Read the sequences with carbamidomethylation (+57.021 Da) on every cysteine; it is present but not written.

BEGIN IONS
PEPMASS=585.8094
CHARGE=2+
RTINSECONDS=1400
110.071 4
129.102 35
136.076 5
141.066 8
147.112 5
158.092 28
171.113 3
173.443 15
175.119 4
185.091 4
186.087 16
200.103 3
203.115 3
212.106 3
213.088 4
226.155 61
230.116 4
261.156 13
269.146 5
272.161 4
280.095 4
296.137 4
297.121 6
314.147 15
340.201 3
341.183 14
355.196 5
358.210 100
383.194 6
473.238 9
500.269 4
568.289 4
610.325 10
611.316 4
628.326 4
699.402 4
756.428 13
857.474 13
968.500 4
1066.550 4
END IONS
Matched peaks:
- y2, 261.156
- y3, 358.210
- y4, 473.238
- y6, 699.402
- y7, 756.428
- y8, 857.474
- b2, 186.087
- b3, 314.147
- y3-H2O, 340.201
- y3-NH3, 341.183
- y9-NH3, 968.500
- b3-H2O, 296.137
- b3-NH3, 297.121
- a2, 158.092
- internal GL, 171.113
- internal DP-CO, 185.091
- internal AQ, 200.103
- internal DP, 213.088
- internal PK, 226.155
- internal QT, 230.116
- internal TGL, 272.161
What it could be:
1) NAQTGLLDPKN	99%
Molecular formula: C49H83N15O18
Monoisotopic mass: 1169.6041 Da
Precursor error: +0.2 ppm
Matched intensity: 71%
Neutral mass: 1169.604 Da
Residues the ladder does not order: N1-A2, K10-N11

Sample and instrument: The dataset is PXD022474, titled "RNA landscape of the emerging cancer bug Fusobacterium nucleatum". This one is from Fusobacterium nucleatum subsp. nucleatum ATCC 23726. The sample: strain: ATCC 23726. Proteolysis was carried out with trypsin. The instrument in this experiment was Orbitrap Fusion; ions were fragmented by HCD.